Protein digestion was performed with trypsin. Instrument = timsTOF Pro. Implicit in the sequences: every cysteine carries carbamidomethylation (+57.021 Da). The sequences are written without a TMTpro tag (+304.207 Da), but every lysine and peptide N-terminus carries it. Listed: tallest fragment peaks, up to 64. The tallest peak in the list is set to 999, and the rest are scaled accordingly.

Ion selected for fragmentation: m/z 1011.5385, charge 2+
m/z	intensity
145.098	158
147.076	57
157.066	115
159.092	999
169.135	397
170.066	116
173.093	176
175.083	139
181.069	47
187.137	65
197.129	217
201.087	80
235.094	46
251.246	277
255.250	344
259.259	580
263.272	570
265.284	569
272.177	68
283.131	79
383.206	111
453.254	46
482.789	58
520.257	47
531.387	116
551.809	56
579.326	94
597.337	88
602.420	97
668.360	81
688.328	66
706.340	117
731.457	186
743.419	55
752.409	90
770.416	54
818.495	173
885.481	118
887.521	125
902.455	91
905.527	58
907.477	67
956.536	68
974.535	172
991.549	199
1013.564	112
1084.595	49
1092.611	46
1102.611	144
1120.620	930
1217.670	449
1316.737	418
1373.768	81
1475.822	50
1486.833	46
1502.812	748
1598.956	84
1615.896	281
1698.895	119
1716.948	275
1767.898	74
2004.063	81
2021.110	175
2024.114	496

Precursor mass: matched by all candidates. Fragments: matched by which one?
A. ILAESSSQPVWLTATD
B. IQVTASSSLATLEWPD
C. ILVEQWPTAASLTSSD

It's A: ILAESSSQPVWLTATD. Match counts for b and y ions: 15 for A, 0 for B and 1 for C.

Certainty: 99%
Fragment ions:
ion	m/z
TA-CO internal	145.098
immonium W	159.092
PV-CO internal	169.135
TA internal	173.093
PV internal	197.129
AE internal	201.087
y2+	235.094
PVW internal	383.206
y5+	520.257
b2+	531.387
PVWLT internal	597.337
b3+	602.420
y6-H2O+	688.328
y6+	706.340
b4+	731.457
b5+	818.495
b6-H2O+	887.521
y8+	902.455
b6+	905.527
b7-H2O+	974.535
b8-H2O+	1102.611
b8+	1120.620
b9+	1217.670
b10+	1316.737
b11+	1502.812
b12+	1615.896
b13+	1716.948